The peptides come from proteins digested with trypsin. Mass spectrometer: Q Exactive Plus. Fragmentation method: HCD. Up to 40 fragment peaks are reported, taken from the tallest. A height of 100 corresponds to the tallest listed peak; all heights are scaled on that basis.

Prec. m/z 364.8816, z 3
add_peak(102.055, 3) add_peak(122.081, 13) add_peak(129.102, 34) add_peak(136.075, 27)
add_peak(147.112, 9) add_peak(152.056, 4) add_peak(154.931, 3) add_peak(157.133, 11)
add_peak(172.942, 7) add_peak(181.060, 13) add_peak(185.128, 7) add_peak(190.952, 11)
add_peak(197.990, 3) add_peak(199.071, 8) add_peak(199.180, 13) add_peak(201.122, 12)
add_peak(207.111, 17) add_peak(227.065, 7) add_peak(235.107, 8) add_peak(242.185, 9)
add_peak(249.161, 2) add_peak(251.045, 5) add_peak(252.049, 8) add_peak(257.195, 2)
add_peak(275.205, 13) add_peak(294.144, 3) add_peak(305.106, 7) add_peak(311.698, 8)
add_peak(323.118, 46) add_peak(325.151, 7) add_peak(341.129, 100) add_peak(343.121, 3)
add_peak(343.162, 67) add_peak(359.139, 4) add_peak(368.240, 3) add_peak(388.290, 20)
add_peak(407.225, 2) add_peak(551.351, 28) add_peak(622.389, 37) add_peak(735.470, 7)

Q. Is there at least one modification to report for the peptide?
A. No.

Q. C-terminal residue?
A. Lysine, i.e. K.

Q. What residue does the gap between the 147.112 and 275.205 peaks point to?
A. The separation is 128.093, consistent with lysine (K) at residue mass 128.095.

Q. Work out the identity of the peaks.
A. {"y(5)": 622.389, "y(1)-H2O": 129.102, "y(4)": 551.351, "immonium Y": 136.075, "y(3)": 388.290, "y(2)": 275.205, "y(1)": 147.112, "y(5)²⁺": 311.698, "b(2)-H2O": 227.065, "y(6)": 735.470, "a(1)": 102.055, "y(6)²⁺": 368.240, "y(2)-H2O": 257.195}

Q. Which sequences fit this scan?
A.
- EDLIAYLKK (confidence 99%)

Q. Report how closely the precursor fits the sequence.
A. The calculated m/z is 364.8815, so the error is +0.3 ppm.

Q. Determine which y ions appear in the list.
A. y1, y2, y3, y4, y5 and y6.

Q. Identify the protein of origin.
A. Cytochrome c (CYCS, P62894, Bos taurus), residues 93 to 101; it is shared, with other genes numbering 1.